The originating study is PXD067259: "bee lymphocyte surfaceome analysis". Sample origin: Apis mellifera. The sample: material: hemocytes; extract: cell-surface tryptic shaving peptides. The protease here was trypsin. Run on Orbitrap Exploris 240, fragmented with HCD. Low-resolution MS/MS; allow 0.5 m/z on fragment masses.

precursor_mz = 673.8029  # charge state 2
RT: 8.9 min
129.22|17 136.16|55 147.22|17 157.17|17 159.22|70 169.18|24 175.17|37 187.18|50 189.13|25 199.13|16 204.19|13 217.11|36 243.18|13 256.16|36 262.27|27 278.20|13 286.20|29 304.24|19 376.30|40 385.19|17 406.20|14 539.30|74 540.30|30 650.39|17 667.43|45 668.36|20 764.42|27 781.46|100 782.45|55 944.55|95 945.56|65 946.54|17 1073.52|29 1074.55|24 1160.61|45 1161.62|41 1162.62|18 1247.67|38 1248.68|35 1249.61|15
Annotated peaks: y1+ = 175.17; y2+ = 262.27; y3+ = 376.30; y4+ = 539.30; y5+ = 667.43; y6+ = 781.46; y7+ = 944.55; y8+ = 1073.52; y9+ = 1160.61; y10+ = 1247.67; b2+ = 187.18; y1-H2O+ = 157.17; y5-NH3+ = 650.39; y6-NH3+ = 764.42; b2-H2O+ = 169.18; b3-H2O+ = 256.16; b4-H2O+ = 385.19; a2+ = 159.22; immonium Y = 136.16; y4+ 13C = 540.30; y5+ 13C = 668.36; y6+ 13C = 782.45; y7+ 13C = 945.56; y8+ 13C = 1074.55; y9+ 13C = 1161.62; y10+ 13C = 1248.68
Best match: VSSEYNQYNSR
P(correct): 99%
Monoisotopic mass: 1345.5899 Da
Error: +1.0 ppm
Share of listed intensity explained: 81%
Taxon: Apis mellifera
Measured neutral mass: 1345.591 Da
Peptide ends: one end was not made by the enzyme